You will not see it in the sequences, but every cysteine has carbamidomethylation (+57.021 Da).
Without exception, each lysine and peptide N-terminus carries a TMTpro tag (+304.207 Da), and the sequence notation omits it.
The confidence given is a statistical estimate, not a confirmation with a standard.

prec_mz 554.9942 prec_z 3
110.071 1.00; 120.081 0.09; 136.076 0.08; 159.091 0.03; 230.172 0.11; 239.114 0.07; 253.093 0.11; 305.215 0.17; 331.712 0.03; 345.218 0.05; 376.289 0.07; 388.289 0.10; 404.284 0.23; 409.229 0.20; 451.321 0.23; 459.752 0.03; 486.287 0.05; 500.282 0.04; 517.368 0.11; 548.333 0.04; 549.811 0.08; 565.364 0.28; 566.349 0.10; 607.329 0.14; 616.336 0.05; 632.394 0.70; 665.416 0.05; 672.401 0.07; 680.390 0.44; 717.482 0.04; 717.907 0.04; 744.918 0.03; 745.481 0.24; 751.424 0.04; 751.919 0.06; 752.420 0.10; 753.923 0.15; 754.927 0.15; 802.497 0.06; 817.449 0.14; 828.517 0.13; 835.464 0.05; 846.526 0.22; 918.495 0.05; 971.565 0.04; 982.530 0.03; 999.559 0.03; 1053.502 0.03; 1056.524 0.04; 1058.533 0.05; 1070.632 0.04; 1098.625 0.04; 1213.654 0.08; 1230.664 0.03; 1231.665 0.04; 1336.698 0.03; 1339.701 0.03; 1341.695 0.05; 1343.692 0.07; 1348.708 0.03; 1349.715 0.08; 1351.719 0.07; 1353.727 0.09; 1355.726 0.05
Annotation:
451.321,y1 +K
565.364,y2 +N
680.390,y3 +D
817.449,y4 +H
409.229,y4^2
918.495,y5 +T
459.752,y5^2
404.284,b1 +V
517.368,b2 +I
632.394,b3 +D
745.481,b4 +L
846.526,b5 +T
549.811,b7^2 +HD
548.333,y2-NH3
828.517,b5-H2O
376.289,a1
717.482,a4
239.114,int TH
253.093,int HD
110.071,Imm-H
305.215,intact tag
Suggested sequence: VIDLTHDNK [99%]
Modifications: only the fixed ones; Formula: C61[13C]14H125N15[15N]4O22; Calculated mass: 1661.9598 Da; Precursor mass error: +0.6 ppm; Share of listed intensity explained: 64%; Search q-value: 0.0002; Source protein: Ubiquitin carboxyl-terminal hydrolase 28 (USP28, Q96RU2); Residues: 91-99; Precursor neutral mass: 1661.961 Da; Residues whose order the peaks leave open: none
Likely co-fragmented peptide: RVEYFVDK (3+), giving y2 566.349, y3 665.416, b5 999.559, b6 1098.625, b7 1213.654

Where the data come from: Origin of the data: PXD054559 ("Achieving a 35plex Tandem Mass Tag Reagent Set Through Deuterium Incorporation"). This one is from Homo sapiens. Recorded for this sample: material: cells. The peptides come from proteins digested with trypsin. The technique used to fragment the peptides was HCD.